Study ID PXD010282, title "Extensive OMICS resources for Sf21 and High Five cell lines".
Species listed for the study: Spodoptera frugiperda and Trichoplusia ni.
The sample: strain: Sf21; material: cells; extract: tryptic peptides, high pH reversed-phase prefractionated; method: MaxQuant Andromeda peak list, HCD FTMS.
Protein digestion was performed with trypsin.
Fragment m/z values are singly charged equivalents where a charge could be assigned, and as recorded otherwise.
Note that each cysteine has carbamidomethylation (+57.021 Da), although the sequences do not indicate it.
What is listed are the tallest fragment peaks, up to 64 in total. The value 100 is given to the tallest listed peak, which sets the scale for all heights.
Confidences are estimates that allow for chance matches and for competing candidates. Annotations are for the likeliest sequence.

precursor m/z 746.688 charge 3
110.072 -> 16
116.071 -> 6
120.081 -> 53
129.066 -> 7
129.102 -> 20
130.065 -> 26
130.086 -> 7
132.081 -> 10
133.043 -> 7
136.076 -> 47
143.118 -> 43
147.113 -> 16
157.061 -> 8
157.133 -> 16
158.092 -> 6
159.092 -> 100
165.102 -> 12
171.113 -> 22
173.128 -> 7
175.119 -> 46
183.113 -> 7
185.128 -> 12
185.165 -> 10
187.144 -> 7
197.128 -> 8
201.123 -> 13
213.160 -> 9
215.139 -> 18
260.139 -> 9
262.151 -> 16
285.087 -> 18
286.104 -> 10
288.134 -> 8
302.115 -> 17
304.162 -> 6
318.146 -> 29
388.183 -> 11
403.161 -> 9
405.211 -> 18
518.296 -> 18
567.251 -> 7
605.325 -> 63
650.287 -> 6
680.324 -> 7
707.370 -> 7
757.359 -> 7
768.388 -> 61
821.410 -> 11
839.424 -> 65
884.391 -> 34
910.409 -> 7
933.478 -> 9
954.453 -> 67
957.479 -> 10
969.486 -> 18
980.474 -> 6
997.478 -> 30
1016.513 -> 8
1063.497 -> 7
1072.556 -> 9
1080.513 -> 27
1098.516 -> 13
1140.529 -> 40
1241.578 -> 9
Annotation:
y1	175.12
y2	304.16
y3	405.21
y4	518.30
y5	605.33
y6	768.39
y7	839.42
y8	954.45
y9	1140.53
y10	1241.58
b2	171.11
b3	318.15
b8	884.39
b9	997.48
b10	1098.52
y1-NH3	158.09
y3-NH3	388.18
y7-H2O	821.41
b9-CH4SO	933.48
b10-H2O	1080.51
a2	143.12
a9	969.49
internal LS-CO	173.13
internal LS-H2O	183.11
internal LT-CO	187.14
internal LT-H2O	197.13
internal LS	201.12
internal LT	215.14
internal TW-CO	260.14
internal TW	288.13
internal WD	302.12
internal TWD	403.16
imm(H)	110.07
imm(Y)	136.08
imm(W)	159.09
ID: AVM[+15.9949]LSHDNLTWDAYSITER 99%
Chemical formula: C97H148N26O33S; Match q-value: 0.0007; Neutral mass: 2237.042 Da